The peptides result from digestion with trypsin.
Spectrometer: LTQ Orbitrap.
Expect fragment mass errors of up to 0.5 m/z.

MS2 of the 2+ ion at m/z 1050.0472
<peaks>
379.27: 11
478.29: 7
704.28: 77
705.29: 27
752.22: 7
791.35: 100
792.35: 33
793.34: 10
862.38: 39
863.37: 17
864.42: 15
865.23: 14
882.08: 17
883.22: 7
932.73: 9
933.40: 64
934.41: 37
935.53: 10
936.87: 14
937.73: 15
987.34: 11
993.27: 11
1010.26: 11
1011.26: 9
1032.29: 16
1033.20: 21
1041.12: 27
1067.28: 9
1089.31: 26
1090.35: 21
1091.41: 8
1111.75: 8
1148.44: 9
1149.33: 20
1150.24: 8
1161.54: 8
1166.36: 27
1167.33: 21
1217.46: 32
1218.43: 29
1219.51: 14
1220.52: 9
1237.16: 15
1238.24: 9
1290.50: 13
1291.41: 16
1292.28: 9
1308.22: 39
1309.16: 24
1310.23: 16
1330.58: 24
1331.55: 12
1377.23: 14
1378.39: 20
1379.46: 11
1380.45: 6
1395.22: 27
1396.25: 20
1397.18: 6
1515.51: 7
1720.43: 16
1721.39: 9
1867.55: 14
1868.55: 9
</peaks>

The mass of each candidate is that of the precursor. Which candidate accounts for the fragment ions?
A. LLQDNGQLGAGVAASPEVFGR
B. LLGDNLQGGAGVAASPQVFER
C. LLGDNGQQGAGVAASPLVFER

Answer: A

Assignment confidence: firm
Peak labels: y3 379.27, y4 478.29, y6 704.28, y6 13C 705.29, b7-NH3 752.22, y7 791.35, y7 13C 792.35, y8 862.38, y8 13C 863.37, y9 933.40, y9 13C 934.41, y19++ 936.87, b10-NH3 or y20++ 993.27, b10 1010.26, b10 13C 1011.26, y10 1032.29, precursor-H2O++ 1041.12, b11 1067.28, y11 1089.31, y11 13C 1090.35, b12-H2O 1148.44, b12-NH3 1149.33, b12-NH3 13C 1150.24, b12 1166.36, b12 13C 1167.33, y13 1217.46, y13 13C 1218.43, b14-H2O 1290.50, b14-NH3 1291.41, b14-NH3 13C 1292.28, y14 1330.58, y14 13C 1331.55, y16 1515.51